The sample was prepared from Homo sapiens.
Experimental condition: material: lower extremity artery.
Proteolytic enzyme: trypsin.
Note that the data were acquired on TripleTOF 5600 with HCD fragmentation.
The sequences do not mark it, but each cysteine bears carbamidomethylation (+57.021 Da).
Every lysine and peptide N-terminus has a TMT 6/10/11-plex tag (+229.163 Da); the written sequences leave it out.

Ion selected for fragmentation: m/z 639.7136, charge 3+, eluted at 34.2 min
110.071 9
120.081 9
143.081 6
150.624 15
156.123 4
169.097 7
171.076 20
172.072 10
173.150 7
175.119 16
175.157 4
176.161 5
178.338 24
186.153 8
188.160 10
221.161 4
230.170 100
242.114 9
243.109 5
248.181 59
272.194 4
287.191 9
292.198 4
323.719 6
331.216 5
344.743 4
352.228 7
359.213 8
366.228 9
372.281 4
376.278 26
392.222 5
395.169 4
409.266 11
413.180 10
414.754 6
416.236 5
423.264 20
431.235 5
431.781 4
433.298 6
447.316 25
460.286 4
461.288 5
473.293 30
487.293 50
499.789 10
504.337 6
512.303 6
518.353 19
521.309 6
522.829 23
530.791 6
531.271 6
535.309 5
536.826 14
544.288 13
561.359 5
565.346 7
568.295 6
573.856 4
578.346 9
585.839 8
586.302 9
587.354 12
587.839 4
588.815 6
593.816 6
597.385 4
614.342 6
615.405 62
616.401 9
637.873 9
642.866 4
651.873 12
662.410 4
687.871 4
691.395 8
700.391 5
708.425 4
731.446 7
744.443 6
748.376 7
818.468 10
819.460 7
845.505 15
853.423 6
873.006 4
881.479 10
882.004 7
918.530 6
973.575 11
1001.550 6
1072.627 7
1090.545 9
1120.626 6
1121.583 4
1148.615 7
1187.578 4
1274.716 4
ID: EKEQVTEPAAK (0.99)
Calculated mass: 1916.1187 Da; Explained intensity: 40%; Backbone bonds with an ion: 9 of 10; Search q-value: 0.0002; Protein: Titin (TTN, Q8WZ42); Residues: 10786-10796; Measured neutral mass: 1916.119 Da
Annotated peaks:
mz,ion
230.17,intact tag
331.22,a(1)
359.21,b(1)
376.28,y(1)
414.75,b(3)-NH3(2+)
423.26,b(3)(2+)
447.32,y(2)
487.29,b(4)(2+)
518.35,y(3)
536.83,b(5)(2+)
578.35,b(6)-H2O(2+)
587.35,b(6)(2+)
615.41,y(4)
642.87,b(7)-H2O(2+)
651.87,b(7)(2+)
691.40,b(8)-H2O(2+)
700.39,b(8)(2+)
744.44,y(5)
845.51,b(3)
973.58,b(4)
1072.63,b(5)